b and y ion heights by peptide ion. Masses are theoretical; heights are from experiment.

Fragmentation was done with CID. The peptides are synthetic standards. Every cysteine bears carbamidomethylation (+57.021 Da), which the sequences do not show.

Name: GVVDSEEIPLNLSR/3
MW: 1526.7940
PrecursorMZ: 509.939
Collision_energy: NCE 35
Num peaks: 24
157.097 20 b2
175.119 30 y1
245.143 20 y4^2
256.166 20 b3
262.151 10 y2
350.211 999 y6^2
371.193 20 b4
375.235 50 y3
406.753 80 y7^2
458.225 80 b5
471.274 60 y8^2
489.278 260 y4
535.796 40 y9^2
579.312 50 y10^2
587.267 50 b6
602.362 40 y5
636.825 170 y11^2
686.359 549 y12^2
699.415 280 y6
716.310 180 b7
735.894 30 y13^2
812.499 40 y7
829.394 310 b8
926.447 20 b9

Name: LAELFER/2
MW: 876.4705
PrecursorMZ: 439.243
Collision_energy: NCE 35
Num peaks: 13
175.119 50 y1
185.128 340 b2
304.162 90 y2
314.171 190 b3
347.182 50 y5^2
382.701 20 y6^2
427.255 180 b4
451.230 410 y3
564.314 340 y4
574.324 40 b5
693.357 999 y5
703.366 30 b6
764.394 130 y6

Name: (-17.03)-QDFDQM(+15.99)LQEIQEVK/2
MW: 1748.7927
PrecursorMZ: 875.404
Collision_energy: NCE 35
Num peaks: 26
374.135 170 b3
375.224 290 y3
437.237 50 y7^2
489.162 280 b4
493.779 30 y8^2
503.282 649 y4
567.297 40 y9^2
616.366 400 y5
617.220 250 b5
631.326 480 y10^2
688.840 270 y11^2
745.409 709 y6
762.374 709 y12^2
764.256 999 b6
819.888 200 y13^2
877.340 20 b7
986.552 340 y8
1005.398 200 b8
1133.587 340 y9
1134.441 629 b9
1247.525 579 b10
1261.646 240 y10
1375.583 290 b11
1376.673 200 y11
1504.626 200 b12
1603.694 450 b13

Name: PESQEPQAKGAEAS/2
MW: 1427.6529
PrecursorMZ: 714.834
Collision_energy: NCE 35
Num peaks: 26
227.103 70 b2
314.135 110 b3
377.167 10 y4
434.188 20 y5
442.193 100 b4
526.754 50 b10^2
562.283 220 y6
571.236 739 b5
601.786 50 y12^2
626.794 340 b12^2
633.320 110 y7
662.312 609 b13^2
666.307 290 y13^2
668.289 80 b6
761.379 20 y8
796.347 160 b7
858.432 999 y9
867.384 250 b8
987.474 140 y10
995.479 220 b9
1052.501 20 b10
1115.533 20 y11
1123.538 150 b11
1202.565 210 y12
1252.580 40 b12
1331.607 10 y13